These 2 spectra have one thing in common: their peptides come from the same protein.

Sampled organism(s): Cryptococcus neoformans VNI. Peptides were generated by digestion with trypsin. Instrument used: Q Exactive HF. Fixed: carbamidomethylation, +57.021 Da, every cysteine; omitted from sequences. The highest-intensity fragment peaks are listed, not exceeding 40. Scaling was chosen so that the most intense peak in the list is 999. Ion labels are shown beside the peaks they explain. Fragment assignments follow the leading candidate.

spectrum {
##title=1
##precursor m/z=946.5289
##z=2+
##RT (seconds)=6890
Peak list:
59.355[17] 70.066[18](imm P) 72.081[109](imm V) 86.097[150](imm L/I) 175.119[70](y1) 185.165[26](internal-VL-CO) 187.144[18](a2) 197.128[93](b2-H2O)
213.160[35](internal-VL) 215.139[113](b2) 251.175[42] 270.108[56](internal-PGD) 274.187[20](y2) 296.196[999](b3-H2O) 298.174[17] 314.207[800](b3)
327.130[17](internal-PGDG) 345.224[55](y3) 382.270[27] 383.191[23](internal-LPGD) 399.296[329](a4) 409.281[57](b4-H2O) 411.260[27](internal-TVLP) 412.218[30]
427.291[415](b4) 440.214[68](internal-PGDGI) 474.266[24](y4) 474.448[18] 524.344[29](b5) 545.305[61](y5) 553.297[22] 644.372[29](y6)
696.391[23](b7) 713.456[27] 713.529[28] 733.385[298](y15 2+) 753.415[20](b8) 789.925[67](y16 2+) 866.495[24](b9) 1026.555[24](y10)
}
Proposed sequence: ITVLPGDGIGPEVVAEAVR (almost certain)

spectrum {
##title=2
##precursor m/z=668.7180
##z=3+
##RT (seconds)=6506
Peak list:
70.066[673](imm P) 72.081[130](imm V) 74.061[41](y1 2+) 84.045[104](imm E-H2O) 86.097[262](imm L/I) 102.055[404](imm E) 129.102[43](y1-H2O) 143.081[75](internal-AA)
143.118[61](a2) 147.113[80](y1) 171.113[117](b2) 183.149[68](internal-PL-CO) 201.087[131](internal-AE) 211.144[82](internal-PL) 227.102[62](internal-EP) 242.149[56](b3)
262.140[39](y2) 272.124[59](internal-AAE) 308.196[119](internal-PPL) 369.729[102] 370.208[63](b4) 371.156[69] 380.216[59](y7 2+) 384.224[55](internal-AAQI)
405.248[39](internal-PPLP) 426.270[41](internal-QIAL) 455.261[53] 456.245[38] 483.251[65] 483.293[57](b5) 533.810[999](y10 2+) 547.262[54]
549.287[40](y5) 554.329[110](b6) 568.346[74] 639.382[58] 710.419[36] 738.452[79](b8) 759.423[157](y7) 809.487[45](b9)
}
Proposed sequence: VAAQIALAAEPPLPITSVDK (almost certain)

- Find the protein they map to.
  3-isopropylmalate dehydrogenase (CNAG_00450, J9VE48).

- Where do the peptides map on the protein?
  ITVLPGDGIGPEVVAEAVR (8-26), VAAQIALAAEPPLPITSVDK (173-192).

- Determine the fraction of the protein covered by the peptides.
  39/373 residues (10%).